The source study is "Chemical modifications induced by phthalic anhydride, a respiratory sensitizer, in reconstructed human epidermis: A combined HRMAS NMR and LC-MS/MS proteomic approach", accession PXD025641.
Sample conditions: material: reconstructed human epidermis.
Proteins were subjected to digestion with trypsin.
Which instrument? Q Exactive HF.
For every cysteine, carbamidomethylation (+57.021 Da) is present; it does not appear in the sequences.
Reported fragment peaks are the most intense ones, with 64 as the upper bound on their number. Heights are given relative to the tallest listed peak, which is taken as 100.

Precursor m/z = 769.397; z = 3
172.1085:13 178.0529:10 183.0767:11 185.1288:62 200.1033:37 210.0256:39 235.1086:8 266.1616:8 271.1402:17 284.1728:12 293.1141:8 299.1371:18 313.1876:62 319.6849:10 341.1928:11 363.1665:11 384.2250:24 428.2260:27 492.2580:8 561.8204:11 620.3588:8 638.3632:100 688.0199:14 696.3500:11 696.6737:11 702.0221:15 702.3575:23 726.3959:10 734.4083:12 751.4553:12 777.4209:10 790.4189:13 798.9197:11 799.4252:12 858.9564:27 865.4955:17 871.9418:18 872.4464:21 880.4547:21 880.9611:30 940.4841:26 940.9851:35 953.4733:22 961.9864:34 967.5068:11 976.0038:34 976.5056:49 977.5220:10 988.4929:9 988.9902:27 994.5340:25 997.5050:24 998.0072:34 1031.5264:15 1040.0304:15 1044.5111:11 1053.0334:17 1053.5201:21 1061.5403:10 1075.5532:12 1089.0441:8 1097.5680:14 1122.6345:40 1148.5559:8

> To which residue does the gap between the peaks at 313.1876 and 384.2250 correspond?
The residue mass of alanine (A) is 71.0371, which matches the gap of 71.0374.

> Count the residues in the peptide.
The peptide is 20 residues long.

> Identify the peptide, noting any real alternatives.
LAQAYYESTR(+0.98)KENLPISGHK (0.90)

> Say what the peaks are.
  284.1728 y2
  341.1928 y3
  428.2260 y4
  638.3632 y6
  319.6849 y6^2
  751.4553 y7
  865.4955 y8
  994.5340 y9
  1122.6345 y10
  561.8204 y10^2
  734.4083 y13^2
  798.9197 y14^2
  880.4547 y15^2
  961.9864 y16^2
  997.5050 y17^2
  1061.5403 y18^2
  185.1288 b2
  313.1876 b3
  384.2250 b4
  266.1616 y2-H2O
  620.3588 y6-H2O
  871.9418 y15-NH3^2
  953.4733 y16-NH3^2
  988.4929 y17-H2O^2
  988.9902 y17-NH3^2
  172.1085 int AQ-CO
  200.1033 int AQ
  235.1086 int AY
  271.1402 int AQA
  293.1141 int YE
  363.1665 int QAY
  492.2580 int PISGH
  799.4252 y14^2 M+1
  872.4464 y15-NH3^2 M+1
  880.9611 y15^2 M+1
  998.0072 y17^2 M+1

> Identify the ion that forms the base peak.
m/z 638.3632 is identified as y6, representing the last 6 residues (PISGHK), charge 1+.

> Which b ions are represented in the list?
b2, b3 and b4.

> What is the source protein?
Filaggrin (FLG, P20930), residues 81 to 100.

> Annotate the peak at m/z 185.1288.
m/z 185.1288 is labelled b2, which refers to the first 2 residues (LA), charge 1+.